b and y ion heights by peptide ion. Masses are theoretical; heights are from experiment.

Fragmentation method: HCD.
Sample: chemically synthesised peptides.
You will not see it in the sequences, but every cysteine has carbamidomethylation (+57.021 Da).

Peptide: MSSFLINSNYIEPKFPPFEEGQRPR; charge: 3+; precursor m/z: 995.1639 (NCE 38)
175.1190	51	y1
219.0798	40	b2
272.1717	49	y2
306.1118	17	b3
453.1802	14	b4
558.2833	23	y9(2+)
606.8096	100	y10(2+)
613.3528	46	y5
680.3439	18	y11(2+)
742.3954	21	y6
792.9177	92	y13(2+)
913.9810	23	y15(2+)
995.5127	73	y16(2+)
1115.5592	20	y9
1153.0717	20	y19(2+)
1212.6119	64	y10

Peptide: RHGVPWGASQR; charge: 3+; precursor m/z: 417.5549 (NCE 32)
147.5873	4	b2(2+)
175.1190	12	y1
176.0980	4	b3(2+)
195.6084	1	y3(2+)
225.6322	6	b4(2+)
231.1270	1	y4(2+)
274.1586	2	b5(2+)
294.1673	3	b2
303.1775	3	y2
351.1888	21	b3
352.6774	1	y6(2+)
367.1983	1	b6(2+)
390.2096	13	y3
395.7090	4	b7(2+)
401.2037	12	y7(2+)
450.2572	95	b4
461.2467	11	y4
518.2681	100	y5
547.3099	1	b5
704.3475	46	y6
733.3893	1	b6
790.4107	1	b7
801.4002	12	y7

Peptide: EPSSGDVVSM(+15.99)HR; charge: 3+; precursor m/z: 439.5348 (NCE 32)
156.5926	1	y2(2+)
175.1190	16	y1
227.1026	1	b2
230.1103	1	y3(2+)
273.6263	10	y4(2+)
312.1779	14	y2
314.1347	1	b3
323.1605	16	y5(2+)
372.6947	15	y6(2+)
401.1667	3	b4
430.2082	9	y7(2+)
458.7189	26	y8(2+)
459.2133	20	y3
502.2349	15	y9(2+)
545.7509	14	y10(2+)
546.2453	100	y4
573.2151	1	b6
594.2773	1	y11(2+)
645.3137	67	y5
744.3821	14	y6
859.4091	5	y7
916.4305	9	y8
1003.4626	1	y9